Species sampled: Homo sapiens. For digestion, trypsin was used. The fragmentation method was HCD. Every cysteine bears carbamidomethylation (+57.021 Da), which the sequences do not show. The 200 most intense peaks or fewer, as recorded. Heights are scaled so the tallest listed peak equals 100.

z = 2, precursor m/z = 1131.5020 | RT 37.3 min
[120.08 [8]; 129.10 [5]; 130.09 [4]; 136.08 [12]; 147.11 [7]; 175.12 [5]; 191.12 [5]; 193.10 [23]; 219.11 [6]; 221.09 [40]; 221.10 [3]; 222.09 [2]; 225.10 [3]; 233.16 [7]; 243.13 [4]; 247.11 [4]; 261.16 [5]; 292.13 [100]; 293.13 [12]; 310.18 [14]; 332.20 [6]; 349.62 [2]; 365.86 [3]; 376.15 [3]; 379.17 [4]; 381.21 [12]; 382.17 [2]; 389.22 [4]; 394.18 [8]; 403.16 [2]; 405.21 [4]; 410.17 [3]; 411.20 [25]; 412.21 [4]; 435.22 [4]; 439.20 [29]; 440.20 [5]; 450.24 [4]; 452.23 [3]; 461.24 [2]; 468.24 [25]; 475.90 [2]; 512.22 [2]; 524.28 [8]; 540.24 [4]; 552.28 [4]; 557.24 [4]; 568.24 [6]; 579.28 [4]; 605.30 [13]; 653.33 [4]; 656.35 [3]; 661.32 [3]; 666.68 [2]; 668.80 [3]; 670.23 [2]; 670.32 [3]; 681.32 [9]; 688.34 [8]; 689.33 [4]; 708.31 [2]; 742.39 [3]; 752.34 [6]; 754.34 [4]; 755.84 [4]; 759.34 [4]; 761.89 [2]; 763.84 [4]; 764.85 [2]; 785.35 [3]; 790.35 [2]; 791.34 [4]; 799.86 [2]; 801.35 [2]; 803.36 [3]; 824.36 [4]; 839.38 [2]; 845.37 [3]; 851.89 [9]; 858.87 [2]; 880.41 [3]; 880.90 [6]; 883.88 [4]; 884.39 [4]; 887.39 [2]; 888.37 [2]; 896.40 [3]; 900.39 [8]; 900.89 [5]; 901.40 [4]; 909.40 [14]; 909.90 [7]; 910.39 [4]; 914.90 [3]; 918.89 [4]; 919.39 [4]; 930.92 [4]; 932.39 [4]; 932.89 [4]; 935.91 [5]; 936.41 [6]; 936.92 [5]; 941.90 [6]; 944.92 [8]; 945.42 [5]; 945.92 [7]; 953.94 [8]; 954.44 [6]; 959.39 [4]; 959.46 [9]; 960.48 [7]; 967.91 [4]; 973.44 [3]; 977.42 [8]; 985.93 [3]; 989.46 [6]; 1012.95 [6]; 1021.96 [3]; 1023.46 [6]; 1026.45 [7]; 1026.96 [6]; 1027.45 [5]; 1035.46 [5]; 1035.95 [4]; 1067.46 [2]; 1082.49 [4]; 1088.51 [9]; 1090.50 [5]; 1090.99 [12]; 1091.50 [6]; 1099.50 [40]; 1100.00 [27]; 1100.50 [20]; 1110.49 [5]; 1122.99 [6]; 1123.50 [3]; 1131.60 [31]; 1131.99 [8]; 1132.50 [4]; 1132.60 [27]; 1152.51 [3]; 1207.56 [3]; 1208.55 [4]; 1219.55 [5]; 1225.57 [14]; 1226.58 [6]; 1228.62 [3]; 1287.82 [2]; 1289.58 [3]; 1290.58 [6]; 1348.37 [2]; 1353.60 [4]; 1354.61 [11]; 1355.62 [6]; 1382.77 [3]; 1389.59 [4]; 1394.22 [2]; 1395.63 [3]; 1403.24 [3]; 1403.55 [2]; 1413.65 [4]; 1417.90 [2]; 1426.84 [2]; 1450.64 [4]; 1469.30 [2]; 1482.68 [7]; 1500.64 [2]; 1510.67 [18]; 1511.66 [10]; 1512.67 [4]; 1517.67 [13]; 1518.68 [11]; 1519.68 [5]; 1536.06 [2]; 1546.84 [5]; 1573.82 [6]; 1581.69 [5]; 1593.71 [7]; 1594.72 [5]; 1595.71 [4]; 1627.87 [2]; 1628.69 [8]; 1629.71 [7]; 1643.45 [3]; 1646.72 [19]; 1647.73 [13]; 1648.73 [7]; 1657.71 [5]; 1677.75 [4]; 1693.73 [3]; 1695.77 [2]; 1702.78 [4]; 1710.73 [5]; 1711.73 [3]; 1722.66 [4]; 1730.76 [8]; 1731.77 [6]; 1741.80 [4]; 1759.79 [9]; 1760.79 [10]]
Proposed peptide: GYAFIEYEHERDM(ox)HSAYK, probability 0.99
Modified residues: oxidation on M13
Molecular formula: C101H140N26O32S
Precursor mass error: +2.1 ppm
Share of listed intensity explained: 59%
Measured neutral mass: 2260.989 Da
Matched peaks:
120.08 F immonium
129.10 y1-18
130.09 y1-17
136.08 Y immonium
147.11 y1
191.12 internal AF-28
193.10 a2
219.11 internal AF
221.09 b2
222.09 b2 M+1
225.10 internal HS
233.16 internal FI-28
243.13 internal IE
261.16 internal FI
292.13 b3
293.13 b3 M+1
310.18 y2
332.20 internal AFI
381.21 y3
382.17 internal YAF
411.20 a4
412.21 a4 M+1
439.20 b4
440.20 b4 M+1
450.24 y4-18
461.24 internal AFIE
468.24 y4
524.28 a5
552.28 b5
568.24 y9-17^2
605.30 y5
653.33 a6
681.32 b6
688.34 y6-64
752.34 y6
755.84 b12^2
759.34 y12-64^2
791.34 y12^2
803.36 y7-64
932.39 b15-18^2
932.89 b15-18^2 M+1
953.94 y15-64^2
954.44 y15-64^2 M+1
959.46 y8-64
967.91 b16-18^2
973.44 b8
977.42 y15-17^2
985.93 y15^2
1012.95 y16-17^2
1023.46 y8
1082.49 a9
1088.51 y9-64
1099.50 prec-64^2
1100.00 prec-64^2 M+1
1100.50 prec-64^2 M+2
1110.49 b9
1122.99 prec-17^2
1123.50 prec-17^2 M+1
1152.51 y9
1225.57 y10-64
1226.58 y10-64 M+1
1289.58 y10
1354.61 y11-64
1355.62 y11-64 M+1
1395.63 b11
1510.67 b12
1511.66 b12 M+1
1512.67 b12 M+2
1517.67 y12-64
1518.68 y12-64 M+1
1519.68 y12-64 M+2
1581.69 y12
1629.71 a13
1646.72 y13-64
1647.73 y13-64 M+1
1648.73 y13-64 M+2
1657.71 b13
1710.73 y13
1711.73 y13 M+1
1730.76 b14-64
1731.77 b14-64 M+1